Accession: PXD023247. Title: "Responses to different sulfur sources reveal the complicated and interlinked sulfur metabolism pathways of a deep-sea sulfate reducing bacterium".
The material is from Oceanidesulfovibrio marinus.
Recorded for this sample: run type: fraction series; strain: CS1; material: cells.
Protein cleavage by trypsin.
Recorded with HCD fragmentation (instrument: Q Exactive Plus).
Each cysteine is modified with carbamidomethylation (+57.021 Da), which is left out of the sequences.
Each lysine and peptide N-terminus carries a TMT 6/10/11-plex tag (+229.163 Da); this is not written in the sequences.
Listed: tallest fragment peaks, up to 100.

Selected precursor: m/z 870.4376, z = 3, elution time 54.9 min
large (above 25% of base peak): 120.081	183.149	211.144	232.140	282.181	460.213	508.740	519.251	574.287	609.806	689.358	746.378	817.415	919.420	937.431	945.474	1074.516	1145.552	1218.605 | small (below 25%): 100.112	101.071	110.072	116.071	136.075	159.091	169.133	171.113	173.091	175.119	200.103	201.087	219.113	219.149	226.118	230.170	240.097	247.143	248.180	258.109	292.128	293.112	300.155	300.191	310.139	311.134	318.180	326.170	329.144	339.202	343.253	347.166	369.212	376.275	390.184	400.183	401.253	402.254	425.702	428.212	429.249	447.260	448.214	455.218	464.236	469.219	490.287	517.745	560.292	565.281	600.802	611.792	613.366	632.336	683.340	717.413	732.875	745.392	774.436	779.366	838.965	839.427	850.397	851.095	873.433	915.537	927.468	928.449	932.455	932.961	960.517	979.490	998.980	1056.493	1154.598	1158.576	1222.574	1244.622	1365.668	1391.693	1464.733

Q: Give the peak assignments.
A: 746.378 (y8), 232.140 (y2), 937.431 (b6), 120.081 (F immonium), 817.415 (y9), 1145.552 (y12), 282.181 (int. PLA), 183.149 (int. PL-CO), 519.251 (y5), 211.144 (int. PL), 919.420 (b6-H2O), 1218.605 (b9), 689.358 (y7), 1074.516 (y11), 945.474 (y10), 448.214 (y4), 850.397 (b5), 230.170 (intact tag), 175.119 (y1), 347.166 (y3), 1365.668 (b10), 201.087 (int. EA), 1244.622 (y13), 318.180 (int. AFV), 928.449 (y10-NH3), 329.144 (int. AEQ), 632.336 (y6), 219.149 (int. FV-CO), 369.212 (int. ASPL), 258.109 (int. EQ), 219.113 (int. AF), 247.143 (int. FV), 240.097 (int. EQ-H2O), 429.249 (int. PLAF), 171.113 (int. VA), 779.366 (b4), 873.433 (b6-CH4SO), 490.287 (b2), 101.071 (Q immonium), 1391.693 (y14), 343.253 (b1), 311.134 (int. AEQ-H2O), 1464.733 (b11), 400.183 (int. AEQA), 200.103 (int. QA), 300.155 (int. VAE), 1154.598 (b9-CH4SO), 173.091 (int. AT), 428.212 (int. VAEQ), 464.236 (y10-H2O++), 927.468 (y10-H2O)

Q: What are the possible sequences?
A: LM[Oxidation]CEASPLAFVAEQAGGLATDGR
Match confidence: near certain, 99%

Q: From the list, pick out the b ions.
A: b1, b2, b4, b5, b6, b9, b10 and b11.

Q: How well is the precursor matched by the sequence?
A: A theoretical m/z of 870.4349 puts the error at +3.1 ppm.